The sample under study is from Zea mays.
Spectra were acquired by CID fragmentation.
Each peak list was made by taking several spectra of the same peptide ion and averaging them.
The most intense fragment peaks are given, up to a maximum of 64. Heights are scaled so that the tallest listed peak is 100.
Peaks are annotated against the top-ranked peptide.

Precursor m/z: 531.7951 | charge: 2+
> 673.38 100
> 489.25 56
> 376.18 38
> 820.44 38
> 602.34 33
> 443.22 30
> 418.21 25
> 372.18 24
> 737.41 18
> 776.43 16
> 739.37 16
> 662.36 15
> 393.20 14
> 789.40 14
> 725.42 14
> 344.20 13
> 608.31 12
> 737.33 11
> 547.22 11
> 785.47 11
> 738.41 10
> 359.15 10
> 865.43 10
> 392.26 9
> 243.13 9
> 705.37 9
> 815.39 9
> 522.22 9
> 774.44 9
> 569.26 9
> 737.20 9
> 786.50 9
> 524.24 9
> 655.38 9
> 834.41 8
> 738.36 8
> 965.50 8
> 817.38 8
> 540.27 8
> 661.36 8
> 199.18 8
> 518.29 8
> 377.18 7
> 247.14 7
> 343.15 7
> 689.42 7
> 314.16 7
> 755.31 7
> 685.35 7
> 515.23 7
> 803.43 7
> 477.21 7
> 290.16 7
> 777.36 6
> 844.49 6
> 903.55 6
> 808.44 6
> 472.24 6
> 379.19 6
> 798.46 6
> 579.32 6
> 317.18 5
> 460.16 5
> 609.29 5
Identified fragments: 376.18 is y3 +NDK, 489.25 is y4 +I, 602.34 is y5 +I, 673.38 is y6 +A, 820.44 is y7 +F, 243.13 is b2 +EL, 359.15 is y3-NH3, 472.24 is y4-NH3, 803.43 is y7-NH3, 372.18 is b3-H2O, 443.22 is b4-H2O, 377.18 is y3 M+1
Proposed peptide: ELFAIINDK
Conf.: 0.99
Modifications: none
Molecular formula: C49H79N11O15
Bonds covered: 5 of 8
Order taken from the database: E1-L2, N7-K9